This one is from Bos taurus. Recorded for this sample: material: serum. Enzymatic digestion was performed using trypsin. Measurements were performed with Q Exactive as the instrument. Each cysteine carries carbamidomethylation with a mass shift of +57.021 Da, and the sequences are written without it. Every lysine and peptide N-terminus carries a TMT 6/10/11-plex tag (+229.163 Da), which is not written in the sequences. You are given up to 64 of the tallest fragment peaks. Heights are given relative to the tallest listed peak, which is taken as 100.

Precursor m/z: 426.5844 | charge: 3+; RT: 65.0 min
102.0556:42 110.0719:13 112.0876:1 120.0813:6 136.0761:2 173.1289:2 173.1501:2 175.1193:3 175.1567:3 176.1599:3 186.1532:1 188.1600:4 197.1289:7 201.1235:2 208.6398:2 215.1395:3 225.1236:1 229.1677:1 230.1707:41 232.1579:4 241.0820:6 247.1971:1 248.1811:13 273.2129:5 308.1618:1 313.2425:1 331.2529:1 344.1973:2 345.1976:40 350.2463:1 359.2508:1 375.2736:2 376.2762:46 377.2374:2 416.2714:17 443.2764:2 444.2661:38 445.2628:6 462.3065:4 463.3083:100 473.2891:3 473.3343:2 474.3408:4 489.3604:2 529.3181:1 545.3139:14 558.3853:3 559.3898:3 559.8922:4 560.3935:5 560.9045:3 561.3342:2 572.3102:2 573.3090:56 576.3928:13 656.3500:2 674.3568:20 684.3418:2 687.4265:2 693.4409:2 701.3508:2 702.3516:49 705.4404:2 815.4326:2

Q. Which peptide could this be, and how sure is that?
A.
* DVEELSK (0.99)

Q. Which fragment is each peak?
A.
102.0556,imm(E)
173.1289,int(LS-CO)
201.1235,int(LS)
230.1707,whole tag
232.1579,y2++
345.1976,b1
359.2508,y1-NH3
376.2762,y1
416.2714,a2
444.2661,b2
463.3083,y2
545.3139,a3
558.3853,y3-H2O
573.3090,b3
576.3928,y3
674.3568,a4
684.3418,b4-H2O
687.4265,y4-H2O
702.3516,b4
705.4404,y4
815.4326,b5

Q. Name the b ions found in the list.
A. b1, b2, b3, b4 and b5.

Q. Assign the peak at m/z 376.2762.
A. At m/z 376.2762 the ion is y1, which denotes the last residue (K), charge 1+.

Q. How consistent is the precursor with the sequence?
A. The calculated m/z is 426.5833, so the error is +2.6 ppm.

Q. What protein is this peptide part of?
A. Hemopexin (HPX, Q3SZV7), residues 431 to 437.